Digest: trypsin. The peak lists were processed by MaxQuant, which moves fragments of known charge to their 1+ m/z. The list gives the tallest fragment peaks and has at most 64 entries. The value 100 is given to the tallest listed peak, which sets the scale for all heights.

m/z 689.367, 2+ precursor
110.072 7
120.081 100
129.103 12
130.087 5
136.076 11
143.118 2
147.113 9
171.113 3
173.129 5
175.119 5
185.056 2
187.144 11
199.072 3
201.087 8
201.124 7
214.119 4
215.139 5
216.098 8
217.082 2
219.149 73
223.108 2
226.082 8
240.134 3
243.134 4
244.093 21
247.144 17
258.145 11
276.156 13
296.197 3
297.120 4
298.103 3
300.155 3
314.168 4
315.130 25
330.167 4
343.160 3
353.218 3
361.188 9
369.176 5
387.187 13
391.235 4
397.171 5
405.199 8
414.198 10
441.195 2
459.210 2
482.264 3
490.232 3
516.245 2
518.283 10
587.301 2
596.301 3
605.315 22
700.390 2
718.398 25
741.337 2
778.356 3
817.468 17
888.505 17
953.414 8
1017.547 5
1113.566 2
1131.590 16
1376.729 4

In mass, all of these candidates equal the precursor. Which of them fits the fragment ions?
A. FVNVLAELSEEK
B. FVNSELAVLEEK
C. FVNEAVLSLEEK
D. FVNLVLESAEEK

C
The number of matched b and y ions is 8 for A, 8 for B, 13 for C and 7 for D.

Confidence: 99%
Fragment ions:
147.113 y1
276.156 y2
405.199 y3
518.283 y4
605.315 y5
718.398 y6
817.468 y7
888.505 y8
1017.547 y9
1131.590 y10
247.144 b2
361.188 b3
490.232 b4
129.103 y1-H2O
130.087 y1-NH3
258.145 y2-H2O
387.187 y3-H2O
587.301 y5-H2O
700.390 y6-H2O
219.149 a2
143.118 int(AV-CO)
171.113 int(AV)
173.129 int(LS-CO)
201.087 int(EA)
201.124 int(LS)
214.119 int(VN)
215.139 int(LE-CO)
216.098 int(NE-CO)
226.082 int(NE-H2O)
243.134 int(LE)
244.093 int(NE)
297.120 int(NEA-H2O)
300.155 int(EAV)
315.130 int(NEA)
330.167 int(SLE)
343.160 int(VNE)
414.198 int(VNEA)
459.210 int(SLEE)
120.081 immonium F